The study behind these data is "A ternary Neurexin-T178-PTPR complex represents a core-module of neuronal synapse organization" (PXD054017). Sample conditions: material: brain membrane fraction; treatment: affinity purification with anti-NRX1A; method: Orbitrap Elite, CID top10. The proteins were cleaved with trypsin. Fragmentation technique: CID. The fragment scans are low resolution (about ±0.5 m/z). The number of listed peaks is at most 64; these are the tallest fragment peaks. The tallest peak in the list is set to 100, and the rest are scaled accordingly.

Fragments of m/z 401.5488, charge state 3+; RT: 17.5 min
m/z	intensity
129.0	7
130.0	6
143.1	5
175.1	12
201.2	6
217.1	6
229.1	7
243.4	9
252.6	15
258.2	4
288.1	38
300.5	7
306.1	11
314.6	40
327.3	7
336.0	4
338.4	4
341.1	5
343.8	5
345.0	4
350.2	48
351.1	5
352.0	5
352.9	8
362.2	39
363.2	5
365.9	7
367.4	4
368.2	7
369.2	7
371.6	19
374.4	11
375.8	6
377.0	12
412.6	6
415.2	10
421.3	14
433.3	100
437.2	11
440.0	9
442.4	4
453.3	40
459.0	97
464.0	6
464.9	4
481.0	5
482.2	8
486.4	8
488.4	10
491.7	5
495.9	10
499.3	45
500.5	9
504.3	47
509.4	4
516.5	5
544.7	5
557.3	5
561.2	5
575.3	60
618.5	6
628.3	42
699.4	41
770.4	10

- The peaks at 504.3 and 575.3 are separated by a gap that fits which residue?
  A difference of 71.0 is observed; it matches alanine (A), residue mass 71.0.

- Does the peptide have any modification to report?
  No, none.

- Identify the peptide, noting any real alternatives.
  1. KEQLEAAASQK (confident)

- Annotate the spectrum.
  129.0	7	unknown
130.0	6	unknown
143.1	5	unknown
175.1	12	unknown
201.2	6	unknown
217.1	6	unknown
229.1	7	unknown
243.4	9	unknown
252.6	15	y5^2+
258.2	4	unknown
288.1	38	y6^2+
300.5	7	unknown
306.1	11	unknown
314.6	40	b5^2+
327.3	7	unknown
336.0	4	unknown
338.4	4	unknown
341.1	5	unknown
343.8	5	unknown
345.0	4	unknown
350.2	48	b6^2+
351.1	5	unknown
352.0	5	unknown
352.9	8	unknown
362.2	39	y3
363.2	5	y3 isotope
365.9	7	unknown
367.4	4	unknown
368.2	7	b3-18
369.2	7	unknown
371.6	19	unknown
374.4	11	unknown
375.8	6	unknown
377.0	12	b7-18^2+
412.6	6	unknown
415.2	10	y4-18
421.3	14	b8^2+
433.3	100	y4
437.2	11	unknown
440.0	9	unknown
442.4	4	unknown
453.3	40	unknown
459.0	97	unknown
464.0	6	unknown
464.9	4	unknown
481.0	5	unknown
482.2	8	b4-17
486.4	8	unknown
488.4	10	unknown
491.7	5	unknown
495.9	10	unknown
499.3	45	b4
500.5	9	b4 isotope
504.3	47	y5
509.4	4	unknown
516.5	5	unknown
544.7	5	unknown
557.3	5	y6-18
561.2	5	unknown
575.3	60	y6
618.5	6	unknown
628.3	42	b5
699.4	41	b6
770.4	10	b7

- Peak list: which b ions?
  b4, b5, b6, b7 and b8.